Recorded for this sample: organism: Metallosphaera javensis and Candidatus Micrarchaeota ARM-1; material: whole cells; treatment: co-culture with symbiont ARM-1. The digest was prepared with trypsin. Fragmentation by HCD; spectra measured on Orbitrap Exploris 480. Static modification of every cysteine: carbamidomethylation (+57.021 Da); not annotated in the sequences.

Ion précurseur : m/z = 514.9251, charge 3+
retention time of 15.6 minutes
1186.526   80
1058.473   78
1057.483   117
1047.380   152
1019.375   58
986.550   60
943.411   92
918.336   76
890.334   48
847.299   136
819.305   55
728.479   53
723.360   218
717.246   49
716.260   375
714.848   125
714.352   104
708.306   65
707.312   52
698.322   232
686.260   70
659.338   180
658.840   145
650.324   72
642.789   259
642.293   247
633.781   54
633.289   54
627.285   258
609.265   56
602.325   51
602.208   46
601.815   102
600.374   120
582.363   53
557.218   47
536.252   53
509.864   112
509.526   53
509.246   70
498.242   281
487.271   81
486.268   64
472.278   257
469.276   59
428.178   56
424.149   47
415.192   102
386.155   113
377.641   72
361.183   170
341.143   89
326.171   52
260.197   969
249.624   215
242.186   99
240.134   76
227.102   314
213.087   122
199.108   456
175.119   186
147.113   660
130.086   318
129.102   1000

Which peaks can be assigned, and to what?
147.113 -> y1; 260.197 -> y2; 472.278 -> y4; 600.374 -> y5; 986.550 -> y8; 601.815 -> y10^2; 658.840 -> y11^2; 723.360 -> y12^2; 227.102 -> b2; 341.143 -> b3; 428.178 -> b4; 557.218 -> b5; 686.260 -> b6; 943.411 -> b8; 536.252 -> b9^2; 642.293 -> b11^2; 129.102 -> y1-H2O; 130.086 -> y1-NH3; 242.186 -> y2-H2O; 582.363 -> y5-H2O; 650.324 -> y11-NH3^2; 714.352 -> y12-H2O^2; 714.848 -> y12-NH3^2; 633.289 -> b11-H2O^2; 633.781 -> b11-NH3^2; 199.108 -> a2; 509.246 -> precursor-NH3^3; 213.087 -> internal-PD; 326.171 -> internal-PDI; 469.276 -> internal-KKPD; 642.789 -> b11^2 iso1; 659.338 -> y11^2 iso1

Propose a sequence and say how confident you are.
PENSEEEKKPDIK [very high]

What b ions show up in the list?
b2, b3, b4, b5, b6, b8, b9 and b11.

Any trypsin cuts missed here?
The peptide has 1, after K8.